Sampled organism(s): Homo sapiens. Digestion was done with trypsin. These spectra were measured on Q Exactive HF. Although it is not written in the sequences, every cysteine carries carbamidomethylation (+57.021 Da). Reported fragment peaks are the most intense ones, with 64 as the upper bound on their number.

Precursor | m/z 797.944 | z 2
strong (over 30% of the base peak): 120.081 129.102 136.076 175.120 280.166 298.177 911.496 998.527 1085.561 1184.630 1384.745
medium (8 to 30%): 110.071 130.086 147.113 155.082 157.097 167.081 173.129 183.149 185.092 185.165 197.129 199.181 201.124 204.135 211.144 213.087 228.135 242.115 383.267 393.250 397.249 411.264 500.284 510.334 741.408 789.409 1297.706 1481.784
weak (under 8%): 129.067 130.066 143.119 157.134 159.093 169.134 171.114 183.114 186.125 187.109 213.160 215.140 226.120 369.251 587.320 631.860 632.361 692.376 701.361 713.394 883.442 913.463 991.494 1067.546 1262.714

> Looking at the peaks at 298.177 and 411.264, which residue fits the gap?
The residue matching the gap of 113.087 is leucine or isoleucine (L/I), residue mass 113.084.

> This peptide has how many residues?
Number of residues: 15.

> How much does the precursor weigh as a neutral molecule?
Taking the proton mass 1.00728 off the m/z and then multiplying by 2 gives 1593.873 Da.

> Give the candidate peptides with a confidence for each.
IPSIVSSPLNSPLDR
Confidence in the match: secure

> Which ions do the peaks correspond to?
1085.561: y(10) | 1184.630: y(11) | 911.496: y(8) | 298.177: b(3) | 175.120: y(1) | 1384.745: y(13) | 998.527: y(9) | 280.166: b(3)-H2O | 185.092: int(PS) | 183.149: a(2) | 211.144: b(2) | 397.249: int(PSIV) | 201.124: int(SI) | 173.129: int(SI-CO) | 383.267: a(4) | 411.264: b(4) | 185.165: int(IV-CO) | 1297.706: y(12) | 741.408: y(14)(2+) | 500.284: y(4) | 228.135: int(LN) | 167.081: int(PS-H2O) | 157.097: int(PS-CO) | 510.334: b(5) | 393.250: b(4)-H2O | 587.320: y(5) | 187.109: int(VS) | 183.114: int(SI-H2O) | 1067.546: y(10)-H2O | 701.361: y(6) | 213.160: int(IV)

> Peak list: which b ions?
b2, b3, b4 and b5.

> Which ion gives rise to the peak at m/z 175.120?
m/z 175.120 is y(1): the last residue (R), charge 1+.

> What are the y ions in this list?
y1, y4, y5, y6, y8, y9, y10, y11, y12, y13 and y14.